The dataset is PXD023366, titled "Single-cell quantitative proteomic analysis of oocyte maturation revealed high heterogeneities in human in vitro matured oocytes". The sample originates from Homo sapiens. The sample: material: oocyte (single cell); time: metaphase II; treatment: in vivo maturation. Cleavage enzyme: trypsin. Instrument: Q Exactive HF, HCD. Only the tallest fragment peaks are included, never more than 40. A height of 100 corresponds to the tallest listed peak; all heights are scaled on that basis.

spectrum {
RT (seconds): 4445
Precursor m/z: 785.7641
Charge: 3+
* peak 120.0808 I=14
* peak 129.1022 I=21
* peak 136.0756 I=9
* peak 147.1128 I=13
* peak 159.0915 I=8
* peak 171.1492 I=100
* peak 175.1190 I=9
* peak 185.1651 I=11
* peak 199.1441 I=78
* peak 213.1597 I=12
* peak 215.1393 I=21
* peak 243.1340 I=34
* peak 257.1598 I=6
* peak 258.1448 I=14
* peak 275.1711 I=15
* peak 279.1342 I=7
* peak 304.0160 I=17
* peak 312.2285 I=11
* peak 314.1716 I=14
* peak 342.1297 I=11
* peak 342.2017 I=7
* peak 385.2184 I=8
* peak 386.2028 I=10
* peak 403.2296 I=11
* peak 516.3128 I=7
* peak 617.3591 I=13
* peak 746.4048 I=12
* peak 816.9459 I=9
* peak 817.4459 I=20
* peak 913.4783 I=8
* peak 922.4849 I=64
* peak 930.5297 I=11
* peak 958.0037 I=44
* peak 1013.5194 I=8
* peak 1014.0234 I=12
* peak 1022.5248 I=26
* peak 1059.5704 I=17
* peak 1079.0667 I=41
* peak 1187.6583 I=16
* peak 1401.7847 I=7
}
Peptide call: VVLEAPDETTLKELAETLQQK
Chance of being right: 99%
Mods: none
Chemical formula: C103H175N25O37
Monoisotopic mass: 2354.2581 Da
Error: +5.3 ppm
Explained intensity: 91%
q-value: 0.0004
Order not fixed by the main ion series: P6-T9, T10-L11
Peak assignments:
* 147.1128 = y1+
* 275.1711 = y2+
* 403.2296 = y3+
* 516.3128 = y4+
* 617.3591 = y5+
* 746.4048 = y6+
* 817.4459 = y7+
* 930.5297 = y8+
* 1059.5704 = y9+
* 1187.6583 = y10+
* 1401.7847 = y12+
* 922.4849 = y16++
* 958.0037 = y17++
* 1022.5248 = y18++
* 1079.0667 = y19++
* 199.1441 = b2+
* 312.2285 = b3+
* 129.1022 = y1-H2O+
* 257.1598 = y2-H2O+
* 258.1448 = y2-NH3+
* 385.2184 = y3-H2O+
* 386.2028 = y3-NH3+
* 913.4783 = y16-H2O++
* 1013.5194 = y18-H2O++
* 171.1492 = a2+
* 185.1651 = int(VL-CO)
* 213.1597 = int(VL)
* 215.1393 = int(TL)
* 243.1340 = int(LE)
* 314.1716 = int(LEA)
* 342.1297 = int(PDE)
* 342.2017 = int(VLE)
* 1014.0234 = y18-H2O++ isotope